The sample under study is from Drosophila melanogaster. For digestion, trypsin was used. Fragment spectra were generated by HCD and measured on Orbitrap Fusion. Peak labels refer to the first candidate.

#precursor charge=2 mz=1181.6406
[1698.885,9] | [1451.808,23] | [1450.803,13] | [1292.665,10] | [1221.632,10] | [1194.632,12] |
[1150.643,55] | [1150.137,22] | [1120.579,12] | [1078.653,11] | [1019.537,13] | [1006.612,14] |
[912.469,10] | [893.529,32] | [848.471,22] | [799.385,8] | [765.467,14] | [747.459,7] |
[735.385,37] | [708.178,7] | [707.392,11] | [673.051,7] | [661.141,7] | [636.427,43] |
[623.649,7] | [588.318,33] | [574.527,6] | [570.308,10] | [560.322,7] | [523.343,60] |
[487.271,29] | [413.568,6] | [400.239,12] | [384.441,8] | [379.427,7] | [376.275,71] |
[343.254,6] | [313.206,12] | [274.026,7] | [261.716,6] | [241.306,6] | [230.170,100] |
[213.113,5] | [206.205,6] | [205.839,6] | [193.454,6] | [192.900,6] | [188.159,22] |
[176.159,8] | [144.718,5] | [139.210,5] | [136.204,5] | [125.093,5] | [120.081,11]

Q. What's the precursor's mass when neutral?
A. (m/z − 1.00728) × 2 = 2361.267 Da.

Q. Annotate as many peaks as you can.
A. 120.081: imm. F, 230.170: intact tag, 376.275: y1, 400.239: b2-CH4SO, 487.271: b3-CH4SO, 523.343: y2, 588.318: b4-CH4SO, 636.427: y3, 735.385: b5-CH4SO, 747.459: y4-H2O, 765.467: y4, 799.385: b5, 848.471: b6-CH4SO, 893.529: y5, 912.469: b6, 1006.612: y6, 1019.537: b8-CH4SO, 1120.579: b9-CH4SO, 1221.632: b10-CH4SO, 1292.665: b11-CH4SO, 1450.803: y11

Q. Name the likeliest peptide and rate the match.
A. [+229.1629]-M[+15.9949]SSTFIGNTTAIQELFK[+229.1629] 99%

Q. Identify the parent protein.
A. Tubulin beta-3 chain (betaTub60D, P08841), residues 369 to 385.